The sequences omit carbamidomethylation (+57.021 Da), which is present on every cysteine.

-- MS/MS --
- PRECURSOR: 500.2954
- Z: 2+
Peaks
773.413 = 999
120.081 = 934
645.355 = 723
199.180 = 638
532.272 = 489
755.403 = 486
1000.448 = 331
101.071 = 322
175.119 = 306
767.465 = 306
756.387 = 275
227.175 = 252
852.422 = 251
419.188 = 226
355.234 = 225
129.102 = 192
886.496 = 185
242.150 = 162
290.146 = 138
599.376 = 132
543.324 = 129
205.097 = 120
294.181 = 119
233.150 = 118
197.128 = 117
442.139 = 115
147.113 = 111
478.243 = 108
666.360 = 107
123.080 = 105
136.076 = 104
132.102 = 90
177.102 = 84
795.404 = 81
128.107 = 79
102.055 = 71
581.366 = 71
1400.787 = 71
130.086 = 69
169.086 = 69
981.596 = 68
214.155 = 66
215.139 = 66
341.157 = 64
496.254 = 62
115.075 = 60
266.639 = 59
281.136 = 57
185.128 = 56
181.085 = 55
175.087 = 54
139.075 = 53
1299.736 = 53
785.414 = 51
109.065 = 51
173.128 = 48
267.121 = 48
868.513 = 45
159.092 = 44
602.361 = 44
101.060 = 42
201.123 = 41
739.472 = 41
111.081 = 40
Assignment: LLQILEDR
Confidence: very strong
Competing matches: nothing close
Formula: C44H78N12O14
Precursor error: +0.2 ppm
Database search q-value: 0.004
Fragment matches:
mz,ion
175.119,y1
290.146,y2
419.188,y3
532.272,y4
266.639,y4^2+
645.355,y5
773.413,y6
886.496,y7
227.175,b2
355.234,b3
755.403,y6-H2O
756.387,y6-NH3
199.180,a2
214.155,int LQ-CO
242.150,int LQ
101.071,immonium Q
102.055,immonium E

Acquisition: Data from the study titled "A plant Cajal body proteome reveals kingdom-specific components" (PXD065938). Organism: Nicotiana benthamiana. Recorded for this sample: material: leaf nuclear fractions and isolated Cajal bodies; extract: fluorescence-activated sorted nuclei and particles, crosslink reversed; method: label-free, Orbitrap Exploris 480, top20 HCD; pooled peak list. Proteolysis: trypsin. Peaks come from MaxQuant's processed lists, in which most multiply charged fragments are given as 1+.